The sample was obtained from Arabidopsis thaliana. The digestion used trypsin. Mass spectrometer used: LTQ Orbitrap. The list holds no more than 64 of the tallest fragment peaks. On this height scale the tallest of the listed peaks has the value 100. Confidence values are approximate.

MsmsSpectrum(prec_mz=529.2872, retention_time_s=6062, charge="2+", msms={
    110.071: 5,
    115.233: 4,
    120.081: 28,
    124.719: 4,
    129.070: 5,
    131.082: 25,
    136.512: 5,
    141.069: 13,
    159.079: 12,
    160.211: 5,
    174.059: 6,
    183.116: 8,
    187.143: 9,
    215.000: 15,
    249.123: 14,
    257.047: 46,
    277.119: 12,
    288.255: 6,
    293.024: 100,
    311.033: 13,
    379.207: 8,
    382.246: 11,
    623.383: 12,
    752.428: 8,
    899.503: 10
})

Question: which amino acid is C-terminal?
Leucine or isoleucine (L/I).

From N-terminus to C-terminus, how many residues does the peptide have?
The peptide is 9 residues long.

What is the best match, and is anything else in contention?
1) SAFELQHLL | 99%

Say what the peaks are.
110.071 is immonium H, 120.081 is immonium F, 131.082 is a2, 159.079 is b2, 379.207 is internal LQH, 382.246 is y3, 623.383 is y5, 752.428 is y6, 899.503 is y7

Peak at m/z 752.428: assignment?
The peak at m/z 752.428 is the ion y6, which here means the last 6 residues (ELQHLL), charge 1+.